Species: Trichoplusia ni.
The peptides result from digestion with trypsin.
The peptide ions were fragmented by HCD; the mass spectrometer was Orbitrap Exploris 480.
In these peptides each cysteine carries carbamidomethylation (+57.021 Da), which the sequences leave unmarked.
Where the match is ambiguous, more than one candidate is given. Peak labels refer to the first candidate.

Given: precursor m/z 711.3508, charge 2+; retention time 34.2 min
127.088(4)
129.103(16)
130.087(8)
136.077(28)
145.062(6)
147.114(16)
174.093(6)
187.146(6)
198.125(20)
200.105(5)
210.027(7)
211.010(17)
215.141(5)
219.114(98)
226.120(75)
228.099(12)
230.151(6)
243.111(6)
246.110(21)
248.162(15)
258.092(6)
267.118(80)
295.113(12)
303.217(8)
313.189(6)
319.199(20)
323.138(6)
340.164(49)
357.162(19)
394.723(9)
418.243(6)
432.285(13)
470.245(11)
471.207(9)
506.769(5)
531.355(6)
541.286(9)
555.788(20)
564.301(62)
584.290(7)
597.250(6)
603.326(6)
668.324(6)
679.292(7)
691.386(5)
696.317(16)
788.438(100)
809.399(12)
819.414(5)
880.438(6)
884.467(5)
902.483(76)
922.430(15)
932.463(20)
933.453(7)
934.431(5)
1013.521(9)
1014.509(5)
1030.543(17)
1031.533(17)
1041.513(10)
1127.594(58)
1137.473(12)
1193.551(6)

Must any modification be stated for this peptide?
No, nothing to report.

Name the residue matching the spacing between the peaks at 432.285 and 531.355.
It works out to 99.070, which fits valine (V) (residue mass 99.068).

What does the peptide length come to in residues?
12 residues.

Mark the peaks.
y(1) at 147.114, y(2) at 248.162, y(3) at 319.199, y(4) at 432.285, y(5) at 531.355, y(6) at 691.386, y(7) at 788.438, y(7)^2+ at 394.723, y(8) at 902.483, y(9) at 1030.543, y(10) at 1127.594, y(10)^2+ at 564.301, b(2) at 295.113, y(1)-18 at 129.103, y(1)-17 at 130.087, y(2)-18 at 230.151, y(8)-18 at 884.467, y(9)-17 at 1013.521, y(9)-18^2+ at 506.769, y(10)-17^2+ at 555.788, a(2) at 267.118, internal-PQ-28 at 198.125, internal-PQ at 226.120, internal-QN at 243.111, internal-PC at 258.092, internal-PQN at 340.164, internal-MPQ at 357.162, internal-PCVI at 470.245, internal-MPQN at 471.207, internal-PCVIA at 541.286, internal-PQNPC at 597.250, internal-PQNPCV at 696.317, Imm-Y at 136.077

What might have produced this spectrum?
YMPQNPCVIATK
Certainty: firm, 99%
Also possible: none close